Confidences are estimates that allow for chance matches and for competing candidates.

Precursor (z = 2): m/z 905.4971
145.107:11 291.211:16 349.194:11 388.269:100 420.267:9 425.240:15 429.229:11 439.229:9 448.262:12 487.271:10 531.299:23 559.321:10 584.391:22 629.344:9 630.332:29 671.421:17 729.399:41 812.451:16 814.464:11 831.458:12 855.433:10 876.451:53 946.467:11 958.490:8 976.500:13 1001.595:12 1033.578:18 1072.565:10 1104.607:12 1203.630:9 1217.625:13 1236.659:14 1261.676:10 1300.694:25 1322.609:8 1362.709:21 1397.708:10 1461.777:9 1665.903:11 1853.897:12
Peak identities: {"b2": 349.194, "a3": 420.267, "b3": 448.262, "b4-H2O": 531.299, "y7": 831.458, "y8": 946.467, "y11": 1261.676, "y12": 1362.709, "y13": 1461.777}
Leading candidate: [+144.1021]-GFVTTTIDTVVNWGR, 0.90
Mods: an iTRAQ 4-plex tag on the N-terminus
Elemental formula: C79[13C]3H128N21[15N]O24
Calculated monoisotopic mass: 1808.9543 Da
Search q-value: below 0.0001
Source protein: NADH-quinone oxidoreductase subunit B 2 (nuoB2, B5EN70)
Position in protein: 10-24
Organism: Acidithiobacillus ferrooxidans
Neutral mass: 1808.980 Da
Stretches of unproven order: G1-F2, T5-I7, T9-R15

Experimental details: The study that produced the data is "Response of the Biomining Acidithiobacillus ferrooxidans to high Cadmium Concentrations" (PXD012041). Derived from Acidithiobacillus ferrooxidans ATCC 53993. Sample details: strain: ATCC 53993; material: cells; itraq mix: control (114), adapted to 100 mM CdSO4 (115), 60 min shock in 75 mM CdSO4 (116). Peptides were produced with trypsin as the protease. Instrument used: TripleTOF 5600.